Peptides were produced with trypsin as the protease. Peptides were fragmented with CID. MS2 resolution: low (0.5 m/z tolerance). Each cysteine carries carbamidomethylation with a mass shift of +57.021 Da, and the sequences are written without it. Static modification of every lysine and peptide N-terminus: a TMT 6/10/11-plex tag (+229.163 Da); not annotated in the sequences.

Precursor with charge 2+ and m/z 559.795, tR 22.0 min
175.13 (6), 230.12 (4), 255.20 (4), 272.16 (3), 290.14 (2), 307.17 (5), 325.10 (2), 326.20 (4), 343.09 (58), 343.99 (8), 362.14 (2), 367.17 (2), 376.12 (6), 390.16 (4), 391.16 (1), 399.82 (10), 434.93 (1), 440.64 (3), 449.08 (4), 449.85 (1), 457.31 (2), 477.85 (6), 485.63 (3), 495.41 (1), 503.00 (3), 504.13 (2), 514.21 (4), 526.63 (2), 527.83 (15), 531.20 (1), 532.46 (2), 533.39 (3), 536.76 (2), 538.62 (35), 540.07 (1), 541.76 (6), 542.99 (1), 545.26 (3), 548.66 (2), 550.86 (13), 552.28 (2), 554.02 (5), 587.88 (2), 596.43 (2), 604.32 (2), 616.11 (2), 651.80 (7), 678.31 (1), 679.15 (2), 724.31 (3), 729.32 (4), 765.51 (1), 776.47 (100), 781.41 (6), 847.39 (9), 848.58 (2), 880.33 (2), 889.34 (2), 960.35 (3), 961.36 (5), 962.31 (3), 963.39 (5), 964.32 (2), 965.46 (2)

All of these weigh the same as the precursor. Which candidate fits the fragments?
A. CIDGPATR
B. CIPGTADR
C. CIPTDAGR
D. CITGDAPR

D, namely CITGDAPR. A count of matched b and y ions gives 5 for A, 6 for B, 5 for C and 11 for D.

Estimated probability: 99%
Peak identities:
y1+ 175.13
y2+ 272.16
y3+ 343.09
y7+ 729.32
b1+ 390.16
b5+ 776.47
b6+ 847.39
y2-NH3+ 255.20
y3-H2O+ 325.10
y3-NH3+ 326.20
precursor-H2O++ 550.86
b1+ M+1 391.16
b6+ M+1 848.58